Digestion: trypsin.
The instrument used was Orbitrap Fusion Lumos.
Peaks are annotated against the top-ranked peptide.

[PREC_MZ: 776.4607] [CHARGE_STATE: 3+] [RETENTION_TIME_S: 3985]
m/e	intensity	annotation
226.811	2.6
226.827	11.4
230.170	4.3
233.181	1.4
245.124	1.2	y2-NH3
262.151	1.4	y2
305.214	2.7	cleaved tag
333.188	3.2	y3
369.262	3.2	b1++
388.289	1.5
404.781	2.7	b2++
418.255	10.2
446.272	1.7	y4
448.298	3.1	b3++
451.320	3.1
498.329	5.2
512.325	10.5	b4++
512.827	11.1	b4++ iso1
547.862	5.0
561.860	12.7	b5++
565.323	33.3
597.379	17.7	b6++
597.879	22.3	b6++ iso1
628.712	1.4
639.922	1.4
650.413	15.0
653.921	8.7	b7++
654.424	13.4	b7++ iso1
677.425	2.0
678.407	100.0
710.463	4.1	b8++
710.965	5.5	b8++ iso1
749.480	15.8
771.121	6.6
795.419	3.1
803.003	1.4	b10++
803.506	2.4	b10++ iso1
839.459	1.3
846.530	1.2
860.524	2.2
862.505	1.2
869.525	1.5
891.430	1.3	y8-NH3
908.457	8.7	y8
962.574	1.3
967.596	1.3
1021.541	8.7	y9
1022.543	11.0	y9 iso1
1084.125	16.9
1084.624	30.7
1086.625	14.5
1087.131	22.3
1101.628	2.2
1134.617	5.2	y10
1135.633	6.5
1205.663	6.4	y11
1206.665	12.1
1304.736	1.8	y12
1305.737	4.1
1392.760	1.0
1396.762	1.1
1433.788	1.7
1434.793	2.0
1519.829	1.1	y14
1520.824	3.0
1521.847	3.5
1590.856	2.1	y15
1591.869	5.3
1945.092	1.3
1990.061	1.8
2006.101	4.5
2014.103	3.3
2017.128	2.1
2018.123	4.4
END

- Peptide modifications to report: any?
  Yes. To be listed: a TMTpro tag on the N-terminus and a TMTpro tag on K1.

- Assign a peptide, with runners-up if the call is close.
  1. [TMTpro]-K[TMTpro]ASQVAILNANYIASR (99%)

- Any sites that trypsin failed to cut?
  The peptide has 1, after K1.

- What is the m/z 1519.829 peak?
  The ion y14 gives the peak at m/z 1519.829; it corresponds to the last 14 residues (SQVAILNANYIASR), charge 1+.

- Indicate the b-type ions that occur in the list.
  b1, b2, b3, b4, b5, b6, b7, b8 and b10.

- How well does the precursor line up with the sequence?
  -0.7 ppm, based on a calculated m/z of 776.4612.